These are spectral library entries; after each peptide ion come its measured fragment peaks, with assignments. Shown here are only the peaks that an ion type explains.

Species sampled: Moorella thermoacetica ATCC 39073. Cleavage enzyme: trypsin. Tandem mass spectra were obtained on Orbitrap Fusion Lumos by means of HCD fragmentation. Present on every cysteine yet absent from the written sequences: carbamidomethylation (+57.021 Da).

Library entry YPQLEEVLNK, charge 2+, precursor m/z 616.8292
129.102	33	y1-H2O
130.086	16	y1-NH3
136.076	100	imm. Y
147.113	23	y1
233.129	14	a2
261.157	20	y2
339.203	12	int PQL
374.241	13	y3
473.309	9	y4
526.782	18	y9-NH3++
535.299	57	y9++
597.287	9	int PQLEE
696.356	10	int PQLEEV
731.394	21	y6
844.478	38	y7
955.516	14	y8-NH3
972.534	25	y8
Match confidence: almost certain, 99%

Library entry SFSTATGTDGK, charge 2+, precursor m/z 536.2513
120.081	26	imm. F
129.102	66	y1-H2O
130.087	26	y1-NH3
147.113	59	y1
204.134	18	y2
207.113	100	a2
235.107	21	b2
319.159	17	y3
420.209	9	y4
477.232	14	y5
578.278	19	y6
649.315	15	y7
750.367	11	y8
837.396	39	y9
Match confidence: almost certain, 99%

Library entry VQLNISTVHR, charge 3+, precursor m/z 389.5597
158.091	14	y1-NH3
175.119	100	y1
200.140	17	a2
211.108	13	b2-NH3
228.135	33	b2
312.179	12	y2
411.248	13	y3
512.294	23	y4
599.327	52	y5
712.409	17	y6
826.455	18	y7
Match confidence: almost certain, 99%

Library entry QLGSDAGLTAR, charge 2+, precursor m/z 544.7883
129.066	6	int AG
158.092	5	y1-NH3
175.119	35	y1
214.155	23	a2
224.139	9	b2-H2O
225.123	14	b2-NH3
242.150	8	b2
244.093	41	int DAG
246.156	14	y2
271.177	5	a3
330.178	5	y3-NH3
347.204	42	y3
460.288	35	y4
483.219	7	b5-H2O
517.310	32	y5
535.784	60	prec-H2O++
571.321	7	y6-NH3
588.347	100	y6
703.376	22	y7
790.406	11	y8
829.415	5	y9-H2O
960.512	7	y10
Match confidence: almost certain, 99%